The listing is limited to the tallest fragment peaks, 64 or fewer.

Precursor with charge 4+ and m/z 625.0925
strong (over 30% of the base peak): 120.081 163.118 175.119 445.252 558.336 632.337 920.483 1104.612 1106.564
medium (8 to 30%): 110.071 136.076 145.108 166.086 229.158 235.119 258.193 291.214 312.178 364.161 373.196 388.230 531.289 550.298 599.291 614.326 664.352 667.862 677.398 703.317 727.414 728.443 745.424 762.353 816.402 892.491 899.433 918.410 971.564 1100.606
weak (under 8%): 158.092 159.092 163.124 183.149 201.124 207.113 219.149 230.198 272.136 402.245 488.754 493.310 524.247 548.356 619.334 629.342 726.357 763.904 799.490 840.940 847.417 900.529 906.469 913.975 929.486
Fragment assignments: {"y(1) +R": 175.119, "y(3) +VN": 388.230, "y(4) +G": 445.252, "y(5) +I": 558.336, "y(7) +GI": 728.443, "y(9) +TA": 900.529, "y(10) +A": 971.564, "y(11) +E": 1100.606, "y(12)++ +H": 619.334, "y(13)++ +P": 667.862, "b(1) +[iTRAQ4plex]-I": 258.193, "b(3) +SG": 402.245, "b(4) +E": 531.289, "b(5) +T": 632.337, "b(6) +I": 745.424, "b(7) +F": 892.491, "b(13)++": 763.904, "b(17)++": 913.975, "y(1)-NH3": 158.092, "y(2)-NH3": 272.136, "b(5)-H2O": 614.326, "b(6)-H2O": 727.414, "b(15)-H2O++": 840.940, "a(1)": 230.198, "internal VT": 201.124, "internal PH": 235.119, "internal PHE": 364.161, "imm. H": 110.071, "imm. F": 120.081, "intact tag": 145.108}
Proposed peptides:
1) [iTRAQ4plex]-ISGETIFVTAPHEATAGIIGVNR, secure, 99%
PTMs: an iTRAQ 4-plex tag on the N-terminus
Formula: C108[13C]3H181N30[15N]O34
Monoisotopic mass: 2496.3458 Da
Precursor mass error: -2.0 ppm
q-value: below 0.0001
Order not fixed by the main ion series: S2-G3, V8-A10, T15-A16, V21-N22

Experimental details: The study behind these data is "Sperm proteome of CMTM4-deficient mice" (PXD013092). In terms of species, the sample is from Mus musculus. Recorded for this sample: material: sperm; itraq mix: Cmtm4 knockout and wild type. Protease used: trypsin. Spectra were acquired on Q Exactive.